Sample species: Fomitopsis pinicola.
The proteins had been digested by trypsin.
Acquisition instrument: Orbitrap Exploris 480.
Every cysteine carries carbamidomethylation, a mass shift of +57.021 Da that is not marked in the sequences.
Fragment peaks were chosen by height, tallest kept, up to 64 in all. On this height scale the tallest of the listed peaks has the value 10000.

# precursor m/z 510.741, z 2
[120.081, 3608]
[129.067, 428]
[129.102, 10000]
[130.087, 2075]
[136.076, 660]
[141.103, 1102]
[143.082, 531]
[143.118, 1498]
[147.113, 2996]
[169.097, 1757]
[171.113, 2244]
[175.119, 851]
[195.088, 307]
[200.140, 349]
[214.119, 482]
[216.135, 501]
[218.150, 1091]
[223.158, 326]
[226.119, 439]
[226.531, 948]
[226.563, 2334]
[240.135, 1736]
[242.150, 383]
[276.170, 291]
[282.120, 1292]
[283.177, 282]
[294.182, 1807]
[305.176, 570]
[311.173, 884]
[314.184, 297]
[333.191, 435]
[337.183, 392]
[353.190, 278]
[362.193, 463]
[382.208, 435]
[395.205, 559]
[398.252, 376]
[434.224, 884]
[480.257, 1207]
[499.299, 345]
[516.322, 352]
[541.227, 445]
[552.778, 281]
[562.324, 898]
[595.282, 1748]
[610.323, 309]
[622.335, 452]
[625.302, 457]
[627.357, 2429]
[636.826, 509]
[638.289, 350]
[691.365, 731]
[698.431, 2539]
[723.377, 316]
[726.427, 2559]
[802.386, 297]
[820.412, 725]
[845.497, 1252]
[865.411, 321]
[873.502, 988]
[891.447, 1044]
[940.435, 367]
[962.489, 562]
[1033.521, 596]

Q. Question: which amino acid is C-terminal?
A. That is arginine (R).

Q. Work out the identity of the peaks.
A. 175.119 y1 +R | 333.191 y3 +SA | 480.257 y4 +F | 595.282 y5 +D | 723.377 y6 +K | 362.193 y6^2+ | 541.227 b5 | 353.190 y6-H2O^2+ | 120.081 Imm-F

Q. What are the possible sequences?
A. {"[-17.0265]-QADKDFSAR": 0.99}
Probable second peptide in the scan: RLQTQVFK (2+, m/z 510.30): 147.113 y1 | 294.182 y2 | 398.252 b3 | 499.299 b4 | 627.357 b5 | 726.427 b6 | 873.502 b7